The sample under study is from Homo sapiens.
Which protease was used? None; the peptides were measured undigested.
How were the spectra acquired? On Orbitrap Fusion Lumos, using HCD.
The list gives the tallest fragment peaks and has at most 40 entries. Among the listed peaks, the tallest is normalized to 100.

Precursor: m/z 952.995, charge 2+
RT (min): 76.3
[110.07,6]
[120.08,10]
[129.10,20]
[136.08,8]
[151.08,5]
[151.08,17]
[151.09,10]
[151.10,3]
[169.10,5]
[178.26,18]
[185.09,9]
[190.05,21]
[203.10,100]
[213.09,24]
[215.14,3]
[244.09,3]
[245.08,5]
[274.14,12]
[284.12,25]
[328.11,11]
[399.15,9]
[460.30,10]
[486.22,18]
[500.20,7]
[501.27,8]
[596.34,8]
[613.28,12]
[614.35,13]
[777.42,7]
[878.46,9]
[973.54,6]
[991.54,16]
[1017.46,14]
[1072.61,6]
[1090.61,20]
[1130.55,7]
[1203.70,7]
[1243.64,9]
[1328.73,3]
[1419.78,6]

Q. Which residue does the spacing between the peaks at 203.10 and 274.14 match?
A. Peak-to-peak difference 71.04; matches alanine (A), residue mass 71.04.

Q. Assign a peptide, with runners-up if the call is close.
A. LDSGKLYTLVLTDPDAPS [very high, 99%]

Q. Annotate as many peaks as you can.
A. 136.08 (immonium Y), 169.10 (internal-AP), 185.09 (y2-H2O), 203.10 (y2), 213.09 (internal-DP), 215.14 (internal-TL), 274.14 (y3), 284.12 (internal-PDA), 328.11 (internal-DPD), 399.15 (internal-DPDA), 486.22 (y5), 501.27 (b5), 596.34 (b6-H2O), 614.35 (b6), 777.42 (b7), 878.46 (b8), 973.54 (b9-H2O), 991.54 (b9), 1072.61 (b10-H2O), 1090.61 (b10), 1203.70 (b11), 1419.78 (b13)

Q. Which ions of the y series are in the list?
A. y2, y3 and y5.